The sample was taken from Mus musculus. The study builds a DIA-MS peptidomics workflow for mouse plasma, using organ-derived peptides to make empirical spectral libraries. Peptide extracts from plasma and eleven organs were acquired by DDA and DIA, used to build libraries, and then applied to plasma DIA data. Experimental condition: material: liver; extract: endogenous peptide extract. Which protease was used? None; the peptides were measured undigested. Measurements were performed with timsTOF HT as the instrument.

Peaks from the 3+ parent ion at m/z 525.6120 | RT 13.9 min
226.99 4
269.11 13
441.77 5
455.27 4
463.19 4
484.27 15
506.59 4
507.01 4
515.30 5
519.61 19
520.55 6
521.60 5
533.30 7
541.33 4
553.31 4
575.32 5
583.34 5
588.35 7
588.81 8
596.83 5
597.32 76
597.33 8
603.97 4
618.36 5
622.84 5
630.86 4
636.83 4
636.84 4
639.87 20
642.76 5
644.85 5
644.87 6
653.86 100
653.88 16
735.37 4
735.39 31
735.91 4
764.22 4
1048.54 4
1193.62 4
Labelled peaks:
- 653.86: b12²⁺
- 597.32: b11²⁺
- 735.39: b13²⁺
- 519.61: precursor-H2O³⁺
- 484.27: b9²⁺
- 269.11: y2
- 588.81: b11-NH3²⁺
- 588.35: b5
- 644.85: b12-H2O²⁺
- 1193.62: b11
Peptide call: TTRKTPQGPPEIYS [fairly high, 90%]
PTMs: none | Monoisotopic mass: 1573.8100 Da | Precursor error: +2.6 ppm | Bonds covered: 5 of 13 | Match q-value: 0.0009 | Observed mass: 1573.814 Da | Order taken from the database: T1-T5, P6-P9, P10-E11